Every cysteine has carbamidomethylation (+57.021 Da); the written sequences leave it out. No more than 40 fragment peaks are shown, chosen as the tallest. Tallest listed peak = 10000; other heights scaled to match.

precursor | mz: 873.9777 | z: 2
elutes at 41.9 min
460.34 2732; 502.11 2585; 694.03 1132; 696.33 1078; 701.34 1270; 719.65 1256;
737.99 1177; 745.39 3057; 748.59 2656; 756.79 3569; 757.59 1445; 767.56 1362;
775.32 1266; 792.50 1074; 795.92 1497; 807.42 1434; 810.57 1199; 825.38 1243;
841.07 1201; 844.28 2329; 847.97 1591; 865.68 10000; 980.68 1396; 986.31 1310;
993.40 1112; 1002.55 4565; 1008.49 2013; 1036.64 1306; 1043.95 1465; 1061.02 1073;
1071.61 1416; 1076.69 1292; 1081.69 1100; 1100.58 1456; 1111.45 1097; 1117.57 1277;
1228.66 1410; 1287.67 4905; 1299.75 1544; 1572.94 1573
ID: YAPVAKDLASRDVVSR, 0.99
PTMs: none
Formula: C76H127N23O24
Calculated monoisotopic mass: 1745.9424 Da
Error: -0.9 ppm
Share of listed intensity explained: 40%
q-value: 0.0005
From protein: Succinate dehydrogenase [ubiquinone] flavoprotein subunit, mitochondrial (SDHA, A0A6J0VEE9)
Species: Pogona vitticeps
Observed mass: 1745.941 Da
Residues the ladder does not order: P3-K6, L8-D12, V14-S15
Assigned peaks:
460.34 2732 (y4); 502.11 2585 (y9²⁺ or b5); 694.03 1132 (b13²⁺); 696.33 1078 (unknown); 701.34 1270 (unknown); 719.65 1256 (unknown);
737.99 1177 (unknown); 745.39 3057 (b7); 748.59 2656 (unknown); 756.79 3569 (y14²⁺); 757.59 1445 (unknown); 767.56 1362 (unknown);
775.32 1266 (unknown); 792.50 1074 (y15²⁺); 795.92 1497 (unknown); 807.42 1434 (unknown); 810.57 1199 (unknown); 825.38 1243 (unknown);
841.07 1201 (unknown); 844.28 2329 (unknown); 847.97 1591 (unknown); 865.68 10000 (unknown); 980.68 1396 (unknown); 986.31 1310 (unknown);
993.40 1112 (unknown); 1002.55 4565 (y9); 1008.49 2013 (unknown); 1036.64 1306 (unknown); 1043.95 1465 (unknown); 1061.02 1073 (unknown);
1071.61 1416 (unknown); 1076.69 1292 (unknown); 1081.69 1100 (unknown); 1100.58 1456 (y10-NH3); 1111.45 1097 (unknown); 1117.57 1277 (y10);
1228.66 1410 (y11-NH3); 1287.67 4905 (b12); 1299.75 1544 (y12-NH3); 1572.94 1573 (b15)

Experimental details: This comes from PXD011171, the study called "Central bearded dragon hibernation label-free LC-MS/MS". Species: Pogona vitticeps. The digestion used trypsin. These spectra were measured on Orbitrap Fusion Lumos. Fragment m/z values are accurate only to about 0.5.